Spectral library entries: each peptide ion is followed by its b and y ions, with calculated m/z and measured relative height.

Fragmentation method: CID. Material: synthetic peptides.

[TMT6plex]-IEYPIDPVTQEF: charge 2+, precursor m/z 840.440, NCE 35
1) Peak: 295.1288, Intensity: 5 = y2
2) Peak: 343.2543, Intensity: 11 = b1
3) Peak: 423.1874, Intensity: 8 = y3
4) Peak: 472.2969, Intensity: 26 = b2
5) Peak: 524.2351, Intensity: 25 = y4
6) Peak: 623.3035, Intensity: 2 = y5
7) Peak: 635.3602, Intensity: 100 = b3
8) Peak: 720.3563, Intensity: 57 = y6
9) Peak: 732.4130, Intensity: 17 = b4
10) Peak: 845.4970, Intensity: 37 = b5
11) Peak: 948.4673, Intensity: 2 = y8
12) Peak: 960.5240, Intensity: 88 = b6
13) Peak: 1045.5200, Intensity: 78 = y9
14) Peak: 1156.6451, Intensity: 68 = b8
15) Peak: 1208.5834, Intensity: 20 = y10
16) Peak: 1257.6929, Intensity: 20 = b9
17) Peak: 1337.6260, Intensity: 12 = y11
18) Peak: 1385.7513, Intensity: 20 = b10

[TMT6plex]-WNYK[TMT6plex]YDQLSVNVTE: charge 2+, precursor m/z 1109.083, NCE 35
1) Peak: 416.2495, Intensity: 1 = b1
2) Peak: 530.2924, Intensity: 2 = b2
3) Peak: 693.3558, Intensity: 1 = b3
4) Peak: 728.8849, Intensity: 10 = b7^2
5) Peak: 785.4269, Intensity: 14 = b8^2
6) Peak: 828.9429, Intensity: 17 = b9^2
7) Peak: 878.4772, Intensity: 11 = b10^2
8) Peak: 889.4625, Intensity: 2 = y8
9) Peak: 935.4986, Intensity: 100 = b11^2
10) Peak: 985.0328, Intensity: 65 = b12^2
11) Peak: 1004.4895, Intensity: 2 = y9
12) Peak: 1035.5566, Intensity: 22 = b13^2
13) Peak: 1050.6136, Intensity: 5 = b4
14) Peak: 1213.6770, Intensity: 3 = b5
15) Peak: 1328.7040, Intensity: 25 = b6
16) Peak: 1456.7626, Intensity: 4 = b7
17) Peak: 1524.8107, Intensity: 1 = y11
18) Peak: 1569.8466, Intensity: 5 = b8
19) Peak: 1656.8787, Intensity: 2 = b9
20) Peak: 1755.9470, Intensity: 2 = b10
21) Peak: 1801.9170, Intensity: 1 = y13

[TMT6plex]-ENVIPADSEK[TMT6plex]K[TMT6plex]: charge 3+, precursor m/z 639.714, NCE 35
1) Peak: 359.2128, Intensity: 5 = b1
2) Peak: 367.2704, Intensity: 10 = y2^2
3) Peak: 376.2757, Intensity: 4 = y1
4) Peak: 431.7917, Intensity: 2 = y3^2
5) Peak: 473.2557, Intensity: 5 = b2
6) Peak: 475.3078, Intensity: 100 = y4^2
7) Peak: 532.8212, Intensity: 3 = y5^2
8) Peak: 572.3242, Intensity: 16 = b3
9) Peak: 616.8661, Intensity: 38 = y7^2
10) Peak: 673.4082, Intensity: 9 = y8^2
11) Peak: 685.4082, Intensity: 25 = b4
12) Peak: 722.9424, Intensity: 4 = y9^2
13) Peak: 733.5336, Intensity: 2 = y2
14) Peak: 771.4324, Intensity: 5 = b10^2
15) Peak: 779.9639, Intensity: 12 = y10^2
16) Peak: 853.4981, Intensity: 2 = b6
17) Peak: 862.5762, Intensity: 1 = y3
18) Peak: 949.6083, Intensity: 3 = y4
19) Peak: 968.5250, Intensity: 33 = b7
20) Peak: 1184.5996, Intensity: 2 = b9
21) Peak: 1232.7251, Intensity: 10 = y7

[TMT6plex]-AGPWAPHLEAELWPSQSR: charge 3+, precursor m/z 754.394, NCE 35
1) Peak: 301.2073, Intensity: 2 = b1
2) Peak: 358.2288, Intensity: 2 = b2
3) Peak: 455.2816, Intensity: 1 = b3
4) Peak: 473.7585, Intensity: 34 = b7^2
5) Peak: 477.2416, Intensity: 7 = y4
6) Peak: 530.3005, Intensity: 25 = b8^2
7) Peak: 574.2944, Intensity: 88 = y5
8) Peak: 594.8218, Intensity: 65 = b9^2
9) Peak: 630.3403, Intensity: 55 = b10^2
10) Peak: 641.3608, Intensity: 11 = b4
11) Peak: 658.3357, Intensity: 1 = y11^2
12) Peak: 694.8616, Intensity: 100 = b11^2
13) Peak: 712.3979, Intensity: 65 = b5
14) Peak: 726.8651, Intensity: 5 = y12^2
15) Peak: 760.3737, Intensity: 32 = y6
16) Peak: 775.3915, Intensity: 11 = y13^2
17) Peak: 809.4507, Intensity: 3 = b6
18) Peak: 810.9101, Intensity: 2 = y14^2
19) Peak: 844.4434, Intensity: 32 = b13^2
20) Peak: 873.4577, Intensity: 28 = y7
21) Peak: 892.9697, Intensity: 8 = b14^2
22) Peak: 946.5096, Intensity: 8 = b7
23) Peak: 980.9869, Intensity: 1 = y17^2
24) Peak: 1000.5150, Intensity: 2 = b16^2
25) Peak: 1002.5003, Intensity: 17 = y8
26) Peak: 1044.0310, Intensity: 5 = b17^2
27) Peak: 1059.5938, Intensity: 4 = b8
28) Peak: 1073.5375, Intensity: 22 = y9
29) Peak: 1202.5801, Intensity: 22 = y10
30) Peak: 1315.6641, Intensity: 10 = y11
31) Peak: 1452.7230, Intensity: 1 = y12

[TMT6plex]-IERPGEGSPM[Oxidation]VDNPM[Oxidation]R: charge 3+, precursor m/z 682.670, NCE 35
1) Peak: 456.2610, Intensity: 1 = b6^2
2) Peak: 528.2878, Intensity: 1 = b8^2
3) Peak: 533.2501, Intensity: 7 = y4
4) Peak: 628.3979, Intensity: 1 = b3
5) Peak: 650.3318, Intensity: 8 = b10^2
6) Peak: 661.2792, Intensity: 100 = y12^2
7) Peak: 725.4507, Intensity: 6 = b4
8) Peak: 757.3795, Intensity: 16 = b12^2
9) Peak: 814.4010, Intensity: 2 = b13^2
10) Peak: 936.4451, Intensity: 1 = b15^2

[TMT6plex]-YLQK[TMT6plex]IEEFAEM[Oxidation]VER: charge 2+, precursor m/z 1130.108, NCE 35
1) Peak: 393.2336, Intensity: 17 = b1
2) Peak: 403.2299, Intensity: 6 = y3
3) Peak: 506.3176, Intensity: 19 = b2
4) Peak: 550.2654, Intensity: 19 = y4
5) Peak: 578.2530, Intensity: 3 = y9^2
6) Peak: 634.3762, Intensity: 22 = b3
7) Peak: 679.3079, Intensity: 6 = y5
8) Peak: 681.9053, Intensity: 3 = b7^2
9) Peak: 750.3451, Intensity: 6 = y6
10) Peak: 755.4395, Intensity: 11 = b8^2
11) Peak: 790.9581, Intensity: 6 = b9^2
12) Peak: 813.4240, Intensity: 42 = y11^2
13) Peak: 855.4794, Intensity: 31 = b10^2
14) Peak: 877.4532, Intensity: 8 = y12^2
15) Peak: 897.4135, Intensity: 58 = y7
16) Peak: 928.9971, Intensity: 36 = b11^2
17) Peak: 933.9953, Intensity: 22 = y13^2
18) Peak: 978.5312, Intensity: 19 = b12^2
19) Peak: 991.6341, Intensity: 58 = b4
20) Peak: 1026.4561, Intensity: 56 = y8
21) Peak: 1043.0526, Intensity: 44 = b13^2
22) Peak: 1104.7181, Intensity: 47 = b5
23) Peak: 1155.4987, Intensity: 25 = y9
24) Peak: 1233.7607, Intensity: 83 = b6
25) Peak: 1268.5828, Intensity: 33 = y10
26) Peak: 1362.8033, Intensity: 94 = b7
27) Peak: 1509.8717, Intensity: 31 = b8
28) Peak: 1580.9088, Intensity: 33 = b9
29) Peak: 1625.8406, Intensity: 19 = y11
30) Peak: 1709.9514, Intensity: 100 = b10
31) Peak: 1753.8992, Intensity: 11 = y12
32) Peak: 1856.9868, Intensity: 6 = b11
33) Peak: 1866.9833, Intensity: 14 = y13
34) Peak: 1956.0553, Intensity: 6 = b12

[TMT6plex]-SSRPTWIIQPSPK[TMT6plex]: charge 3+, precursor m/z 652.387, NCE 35
1) Peak: 237.1679, Intensity: 4 = y2^2
2) Peak: 280.6839, Intensity: 3 = y3^2
3) Peak: 317.2022, Intensity: 1 = b1
4) Peak: 329.2103, Intensity: 4 = y4^2
5) Peak: 376.2757, Intensity: 23 = y1
6) Peak: 379.7216, Intensity: 1 = b5^2
7) Peak: 404.2343, Intensity: 1 = b2
8) Peak: 472.7612, Intensity: 11 = b6^2
9) Peak: 473.3285, Intensity: 100 = y2
10) Peak: 506.3236, Intensity: 2 = y7^2
11) Peak: 529.3032, Intensity: 41 = b7^2
12) Peak: 560.3605, Intensity: 19 = y3
13) Peak: 585.8453, Intensity: 69 = b8^2
14) Peak: 599.3633, Intensity: 2 = y8^2
15) Peak: 657.4133, Intensity: 21 = y4
16) Peak: 698.4135, Intensity: 6 = y10^2
17) Peak: 741.9169, Intensity: 24 = b11^2
18) Peak: 785.4719, Intensity: 4 = y5
19) Peak: 819.9801, Intensity: 2 = y12^2
20) Peak: 898.5559, Intensity: 14 = y6
21) Peak: 944.5151, Intensity: 5 = b6
22) Peak: 1057.5992, Intensity: 11 = b7
23) Peak: 1170.6832, Intensity: 17 = b8
24) Peak: 1298.7418, Intensity: 12 = b9
25) Peak: 1482.8267, Intensity: 2 = b11

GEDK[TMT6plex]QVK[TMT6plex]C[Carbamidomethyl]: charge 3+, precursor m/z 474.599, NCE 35
1) Peak: 179.0485, Intensity: 12 = y1
2) Peak: 187.0713, Intensity: 6 = b2
3) Peak: 268.6568, Intensity: 2 = y2^2
4) Peak: 302.0983, Intensity: 5 = b3
5) Peak: 318.1910, Intensity: 4 = y3^2
6) Peak: 330.1817, Intensity: 19 = b4^2
7) Peak: 382.2203, Intensity: 13 = y4^2
8) Peak: 394.2110, Intensity: 19 = b5^2
9) Peak: 443.7452, Intensity: 92 = b6^2
10) Peak: 536.3064, Intensity: 100 = y2
11) Peak: 560.8493, Intensity: 7 = y5^2
12) Peak: 618.3627, Intensity: 12 = y6^2
13) Peak: 622.3741, Intensity: 83 = b7^2
14) Peak: 635.3748, Intensity: 18 = y3
15) Peak: 659.3562, Intensity: 11 = b4
16) Peak: 682.8840, Intensity: 4 = y7^2
17) Peak: 763.4333, Intensity: 3 = y4
18) Peak: 787.4147, Intensity: 3 = b5